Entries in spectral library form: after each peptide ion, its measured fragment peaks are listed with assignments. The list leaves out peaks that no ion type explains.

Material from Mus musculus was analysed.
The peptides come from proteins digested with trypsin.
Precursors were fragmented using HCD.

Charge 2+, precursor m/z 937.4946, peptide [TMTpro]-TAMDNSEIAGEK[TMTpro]
305.213 46 tag ion
378.268 11 a1
406.262 57 b1
451.320 95 y1
477.300 41 b2
580.362 16 y2
608.339 25 b3
637.383 89 y3
708.421 100 y4
723.366 89 b4
821.504 39 y5
837.409 29 b5
924.437 19 b6
1035.469 11 b7-H2O
1053.481 56 b7
1151.621 37 y8
1166.567 50 b8
1167.568 57 b8 M+1
1237.605 29 b9
1266.655 15 y9
1267.658 19 y9 M+1
Conf.: confident, 99%